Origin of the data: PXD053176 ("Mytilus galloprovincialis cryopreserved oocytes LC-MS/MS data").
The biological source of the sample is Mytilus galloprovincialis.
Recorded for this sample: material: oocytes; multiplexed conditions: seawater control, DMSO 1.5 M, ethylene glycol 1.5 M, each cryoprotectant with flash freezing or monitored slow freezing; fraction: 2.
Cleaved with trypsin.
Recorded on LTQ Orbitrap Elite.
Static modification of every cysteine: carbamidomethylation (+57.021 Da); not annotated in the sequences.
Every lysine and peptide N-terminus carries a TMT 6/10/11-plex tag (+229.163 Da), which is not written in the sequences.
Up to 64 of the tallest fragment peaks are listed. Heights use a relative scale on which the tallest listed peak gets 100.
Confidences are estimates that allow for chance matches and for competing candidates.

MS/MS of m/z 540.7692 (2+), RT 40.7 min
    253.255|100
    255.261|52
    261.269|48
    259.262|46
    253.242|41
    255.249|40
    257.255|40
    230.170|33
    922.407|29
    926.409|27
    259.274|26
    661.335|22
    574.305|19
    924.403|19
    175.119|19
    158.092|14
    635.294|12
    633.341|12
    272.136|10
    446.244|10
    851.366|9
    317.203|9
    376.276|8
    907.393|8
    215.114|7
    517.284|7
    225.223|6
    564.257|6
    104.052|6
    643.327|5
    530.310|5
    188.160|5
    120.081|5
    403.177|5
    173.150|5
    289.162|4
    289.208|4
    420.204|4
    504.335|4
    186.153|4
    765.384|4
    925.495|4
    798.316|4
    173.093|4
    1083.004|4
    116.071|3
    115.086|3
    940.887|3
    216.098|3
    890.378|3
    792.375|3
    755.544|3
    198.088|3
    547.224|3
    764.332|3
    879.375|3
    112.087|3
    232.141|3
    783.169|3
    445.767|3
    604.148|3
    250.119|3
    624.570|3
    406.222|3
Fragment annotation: 104.052 is imm(M), 112.087 is imm(R-NH3), 158.092 is y1-NH3, 175.119 is y1, 198.088 is internal-AGS-H2O, 215.114 is y2-NH3, 216.098 is internal-AGS, 230.170 is intact tag, 232.141 is y2, 272.136 is y3-NH3, 289.162 is y3, 289.208 is a1, 317.203 is b1, 403.177 is y4-NH3, 420.204 is y4, 446.244 is b2, 517.284 is b3, 564.257 is y6, 574.305 is b4, 633.341 is a5, 635.294 is y7, 643.327 is b5-H2O, 661.335 is b5, 764.332 is y8, 792.375 is b6
Possible sequences:
* SEAGSMGGR [very high]
Molecular formula: C39[13C]4H74N13[15N]O16S; Mass error: +0.6 ppm; Share of listed intensity explained: 28%; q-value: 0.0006; Residues the ladder does not order: none